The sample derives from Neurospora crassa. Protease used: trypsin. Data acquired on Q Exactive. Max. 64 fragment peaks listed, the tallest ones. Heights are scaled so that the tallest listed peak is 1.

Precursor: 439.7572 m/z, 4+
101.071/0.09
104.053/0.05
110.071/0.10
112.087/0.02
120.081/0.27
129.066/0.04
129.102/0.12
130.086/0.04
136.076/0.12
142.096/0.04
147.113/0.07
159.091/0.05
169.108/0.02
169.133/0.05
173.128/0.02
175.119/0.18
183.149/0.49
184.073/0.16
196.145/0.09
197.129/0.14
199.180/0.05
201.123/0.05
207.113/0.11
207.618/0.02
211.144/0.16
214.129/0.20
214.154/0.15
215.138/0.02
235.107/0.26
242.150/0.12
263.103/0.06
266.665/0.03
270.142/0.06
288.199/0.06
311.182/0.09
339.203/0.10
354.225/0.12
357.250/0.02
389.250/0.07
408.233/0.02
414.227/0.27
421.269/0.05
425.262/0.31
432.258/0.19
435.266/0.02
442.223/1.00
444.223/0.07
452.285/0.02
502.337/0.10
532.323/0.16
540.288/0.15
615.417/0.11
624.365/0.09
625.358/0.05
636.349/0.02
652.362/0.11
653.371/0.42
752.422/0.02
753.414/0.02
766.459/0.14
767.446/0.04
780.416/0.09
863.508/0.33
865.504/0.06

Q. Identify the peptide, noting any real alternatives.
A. {"RGPMPLQLPILDHLR": "confident, 99%"}

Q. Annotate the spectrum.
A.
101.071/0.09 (imm Q)
104.053/0.05 (imm M)
110.071/0.10 (imm H)
112.087/0.02 (imm R-NH3)
120.081/0.27 (n/a)
129.066/0.04 (n/a)
129.102/0.12 (n/a)
130.086/0.04 (n/a)
136.076/0.12 (n/a)
142.096/0.04 (n/a)
147.113/0.07 (n/a)
159.091/0.05 (n/a)
169.108/0.02 (n/a)
169.133/0.05 (n/a)
173.128/0.02 (n/a)
175.119/0.18 (y1)
183.149/0.49 (PL-CO internal)
184.073/0.16 (n/a)
196.145/0.09 (n/a)
197.129/0.14 (n/a)
199.180/0.05 (n/a)
201.123/0.05 (n/a)
207.113/0.11 (n/a)
207.618/0.02 (n/a)
211.144/0.16 (PL internal)
214.129/0.20 (b2)
214.154/0.15 (LQ-CO internal)
215.138/0.02 (n/a)
235.107/0.26 (n/a)
242.150/0.12 (LQ internal)
263.103/0.06 (n/a)
266.665/0.03 (n/a)
270.142/0.06 (b5 2+)
288.199/0.06 (y2)
311.182/0.09 (b3)
339.203/0.10 (PLQ internal)
354.225/0.12 (n/a)
357.250/0.02 (n/a)
389.250/0.07 (n/a)
408.233/0.02 (y3-NH3)
414.227/0.27 (a4)
421.269/0.05 (n/a)
425.262/0.31 (y3)
432.258/0.19 (y7 2+)
435.266/0.02 (n/a)
442.223/1.00 (b4)
444.223/0.07 (n/a)
452.285/0.02 (PLQL internal)
502.337/0.10 (n/a)
532.323/0.16 (n/a)
540.288/0.15 (y4)
615.417/0.11 (n/a)
624.365/0.09 (a6)
625.358/0.05 (n/a)
636.349/0.02 (y5-NH3)
652.362/0.11 (b6)
653.371/0.42 (y5)
752.422/0.02 (a7)
753.414/0.02 (n/a)
766.459/0.14 (y6)
767.446/0.04 (n/a)
780.416/0.09 (b7)
863.508/0.33 (y7)
865.504/0.06 (n/a)

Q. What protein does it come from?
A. Uncharacterized protein (NCU03130, Q7SFW5), residues 33 to 47.

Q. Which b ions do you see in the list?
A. b2, b3, b4, b5, b6 and b7.

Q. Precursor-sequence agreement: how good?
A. The calculated m/z equals 439.7567; accordingly, the error equals +1.1 ppm.